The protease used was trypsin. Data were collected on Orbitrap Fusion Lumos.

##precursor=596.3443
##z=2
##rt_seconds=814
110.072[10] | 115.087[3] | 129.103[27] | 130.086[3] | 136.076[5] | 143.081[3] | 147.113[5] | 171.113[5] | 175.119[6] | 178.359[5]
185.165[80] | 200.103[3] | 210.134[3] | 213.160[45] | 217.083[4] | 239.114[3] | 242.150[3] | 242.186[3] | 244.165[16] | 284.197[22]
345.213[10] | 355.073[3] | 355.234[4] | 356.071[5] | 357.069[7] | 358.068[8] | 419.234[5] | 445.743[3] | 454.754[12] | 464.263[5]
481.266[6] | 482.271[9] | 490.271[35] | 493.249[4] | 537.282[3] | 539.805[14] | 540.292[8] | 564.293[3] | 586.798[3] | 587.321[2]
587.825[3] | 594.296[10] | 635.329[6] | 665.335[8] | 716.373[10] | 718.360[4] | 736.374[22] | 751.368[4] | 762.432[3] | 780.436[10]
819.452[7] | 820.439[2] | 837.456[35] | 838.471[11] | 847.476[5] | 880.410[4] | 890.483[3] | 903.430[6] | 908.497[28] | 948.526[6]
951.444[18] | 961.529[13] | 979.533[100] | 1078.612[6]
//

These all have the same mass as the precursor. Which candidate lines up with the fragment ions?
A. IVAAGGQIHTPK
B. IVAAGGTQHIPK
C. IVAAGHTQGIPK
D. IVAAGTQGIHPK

Candidate A: IVAAGGQIHTPK. Match counts for b and y ions: 18 for A, 15 for B, 15 for C and 15 for D.

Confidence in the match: confident, 99%
Marked peaks:
y1	147.113
y2	244.165
y3	345.213
y4	482.271
y7	780.436
y8	837.456
y8^2	419.234
y9	908.497
y9^2	454.754
y10	979.533
y10^2	490.271
y11	1078.612
y11^2	539.805
b2	213.160
b3	284.197
b4	355.234
b9	847.476
b10	948.526
y1-H2O	129.103
y1-NH3	130.086
y4-H2O	464.263
y7-H2O	762.432
y8-H2O	819.452
y8-NH3	820.439
y9-H2O	890.483
y9-H2O^2	445.743
y10-H2O	961.529
y10-H2O^2	481.266
a2	185.165
prec-NH3^2	587.825
AA-CO internal	115.087
AA internal	143.081
VA internal	171.113
AAG internal	200.103
HT internal	239.114
QI internal	242.150
H immonium	110.072